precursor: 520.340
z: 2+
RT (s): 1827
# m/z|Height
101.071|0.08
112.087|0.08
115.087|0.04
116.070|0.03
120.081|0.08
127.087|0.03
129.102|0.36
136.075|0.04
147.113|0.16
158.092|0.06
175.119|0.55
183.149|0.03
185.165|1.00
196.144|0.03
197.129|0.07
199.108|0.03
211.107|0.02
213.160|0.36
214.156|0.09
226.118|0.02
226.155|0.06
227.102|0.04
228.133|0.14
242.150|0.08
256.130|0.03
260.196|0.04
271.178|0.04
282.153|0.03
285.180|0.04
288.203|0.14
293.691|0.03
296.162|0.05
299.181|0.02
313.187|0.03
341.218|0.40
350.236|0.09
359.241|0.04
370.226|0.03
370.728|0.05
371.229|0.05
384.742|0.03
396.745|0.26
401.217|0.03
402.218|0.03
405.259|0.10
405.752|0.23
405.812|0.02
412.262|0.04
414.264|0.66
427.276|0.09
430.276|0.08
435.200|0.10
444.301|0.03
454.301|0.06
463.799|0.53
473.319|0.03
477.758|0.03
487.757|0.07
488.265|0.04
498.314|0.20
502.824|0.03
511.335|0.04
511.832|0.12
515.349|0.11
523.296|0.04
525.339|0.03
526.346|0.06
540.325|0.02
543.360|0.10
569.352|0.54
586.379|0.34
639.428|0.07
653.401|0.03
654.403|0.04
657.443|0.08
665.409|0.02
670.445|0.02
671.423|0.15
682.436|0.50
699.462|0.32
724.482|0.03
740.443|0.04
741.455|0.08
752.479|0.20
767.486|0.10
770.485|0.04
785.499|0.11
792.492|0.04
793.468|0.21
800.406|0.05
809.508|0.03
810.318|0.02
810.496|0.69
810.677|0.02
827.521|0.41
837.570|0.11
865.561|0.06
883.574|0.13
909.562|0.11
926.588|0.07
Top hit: LVQLAARLR
Est. probability: 0.99
Modifications: none
Precursor neutral mass: 1038.665 Da
Fragment matches: 185.17 is a2; 810.50 is y7-NH3; 414.26 is y7^2; 175.12 is y1; 569.35 is y5-NH3; 463.80 is y8^2; 682.44 is y6-NH3; 827.52 is y7; 341.22 is b3; 213.16 is b2; 586.38 is y5; 699.46 is y6; 405.75 is y7-NH3^2; 498.31 is y4-NH3; 752.48 is b7; 228.13 is int(VQ); 288.20 is y2; 511.83 is precursor-NH3^2; 909.56 is y8-NH3; 837.57 is a8; 427.28 is y3-NH3; 214.16 is int(QL-CO); 350.24 is y6^2; 112.09 is Imm-R-NH3; 101.07 is Imm-Q; 242.15 is int(QL); 926.59 is y8; 865.56 is b8; 454.30 is b4; 158.09 is y1-NH3; 285.18 is y5-NH3^2; 271.18 is y2-NH3; 511.34 is precursor-H2O^2; 313.19 is int(QLA); 444.30 is y3; 525.34 is b5; 293.69 is y5^2; 724.48 is a7; 299.18 is int(AAR)

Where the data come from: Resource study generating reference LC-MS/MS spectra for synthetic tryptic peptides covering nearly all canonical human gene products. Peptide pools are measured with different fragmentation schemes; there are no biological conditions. Conditions of this sample: run type: standard. Fragmentation method: HCD. The peptides are synthetic standards.